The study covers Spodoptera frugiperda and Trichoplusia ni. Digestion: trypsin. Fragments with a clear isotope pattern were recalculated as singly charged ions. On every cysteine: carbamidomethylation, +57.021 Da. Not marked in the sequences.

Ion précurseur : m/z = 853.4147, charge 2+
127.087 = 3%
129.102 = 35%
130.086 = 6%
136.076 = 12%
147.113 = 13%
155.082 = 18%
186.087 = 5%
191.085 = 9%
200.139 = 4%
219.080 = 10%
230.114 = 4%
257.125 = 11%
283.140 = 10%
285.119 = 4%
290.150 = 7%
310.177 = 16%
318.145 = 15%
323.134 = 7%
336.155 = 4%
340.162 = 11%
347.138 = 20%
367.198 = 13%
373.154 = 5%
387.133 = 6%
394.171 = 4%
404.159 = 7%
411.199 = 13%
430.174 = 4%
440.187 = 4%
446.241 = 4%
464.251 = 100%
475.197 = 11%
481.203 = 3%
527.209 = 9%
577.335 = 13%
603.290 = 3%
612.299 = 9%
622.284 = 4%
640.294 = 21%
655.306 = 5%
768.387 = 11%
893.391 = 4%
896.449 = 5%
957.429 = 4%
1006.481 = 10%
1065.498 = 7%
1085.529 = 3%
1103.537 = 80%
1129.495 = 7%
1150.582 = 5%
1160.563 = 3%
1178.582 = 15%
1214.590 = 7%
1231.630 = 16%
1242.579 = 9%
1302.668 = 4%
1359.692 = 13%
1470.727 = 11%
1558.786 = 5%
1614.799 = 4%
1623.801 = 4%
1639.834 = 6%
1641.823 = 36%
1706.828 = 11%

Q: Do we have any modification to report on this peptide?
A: Yes. The peptide carries the following: oxidation on M1.

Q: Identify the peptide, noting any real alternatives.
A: M[+15.9949]AQGAKPGEGGELPGYK 0.99

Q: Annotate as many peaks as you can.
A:
y1 147.113
y2 310.177
y3 367.198
y4 464.251
y5 577.335
y10 1006.481
y11 1103.537
y12 1231.630
y13 1302.668
y14 1359.692
y16 1558.786
b2 219.080
b3 347.138
b4 404.159
b5 475.197
b6 603.290
b12 1129.495
b13 1242.579
y1-18 129.102
y1-17 130.086
y4-18 446.241
y11-18 1085.529
y15-17 1470.727
b2-64 155.082
b3-64 283.140
b4-64 340.162
b4-17 387.133
b5-64 411.199
b12-64 1065.498
b13-64 1178.582
a2 191.085
a13 1214.590
QG internal 186.087
AK internal 200.139
AQG internal 257.125
PGY internal 318.145
PGEGGE internal 527.209
Y immonium 136.076